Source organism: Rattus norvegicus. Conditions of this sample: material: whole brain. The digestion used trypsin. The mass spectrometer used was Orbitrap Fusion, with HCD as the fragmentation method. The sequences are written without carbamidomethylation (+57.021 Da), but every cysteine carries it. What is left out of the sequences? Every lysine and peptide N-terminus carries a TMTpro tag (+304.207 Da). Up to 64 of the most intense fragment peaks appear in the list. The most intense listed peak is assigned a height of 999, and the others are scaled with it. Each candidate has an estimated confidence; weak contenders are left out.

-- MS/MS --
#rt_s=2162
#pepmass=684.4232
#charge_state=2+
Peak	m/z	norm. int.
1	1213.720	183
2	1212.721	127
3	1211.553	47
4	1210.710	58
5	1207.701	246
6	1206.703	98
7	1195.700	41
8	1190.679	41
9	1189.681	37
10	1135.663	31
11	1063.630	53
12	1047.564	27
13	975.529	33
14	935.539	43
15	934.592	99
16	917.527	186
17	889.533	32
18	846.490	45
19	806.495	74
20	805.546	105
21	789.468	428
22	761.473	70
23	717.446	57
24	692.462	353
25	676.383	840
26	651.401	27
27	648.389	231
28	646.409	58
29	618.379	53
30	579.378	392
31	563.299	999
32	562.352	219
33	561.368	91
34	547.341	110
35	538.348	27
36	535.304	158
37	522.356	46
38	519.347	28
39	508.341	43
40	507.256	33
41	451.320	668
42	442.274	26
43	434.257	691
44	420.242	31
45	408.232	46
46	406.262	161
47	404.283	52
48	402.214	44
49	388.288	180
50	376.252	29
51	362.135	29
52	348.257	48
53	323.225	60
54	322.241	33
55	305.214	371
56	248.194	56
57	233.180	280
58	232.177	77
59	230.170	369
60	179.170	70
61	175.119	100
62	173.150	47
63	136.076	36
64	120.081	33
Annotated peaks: y1 +K 451.320 | y2 +A 522.356 | y3 +E 651.401 | y6 +LVA 934.592 | b1 +E 434.257 | b2 +L 547.341 | b3 +V 646.409 | b4 +A 717.446 | b5 +E 846.490 | b6 +A 917.527 | a1 406.262 | a2 519.347 | a6 889.533 | tag ion 305.214
Proposed sequence: ELVAEAK
ID confidence: good, 95%
PTMs: only the fixed ones
Intensity explained: 27%
Bond coverage: 6 of 6
Protein: Serine/threonine-protein kinase 10 (Stk10, E9PTG8)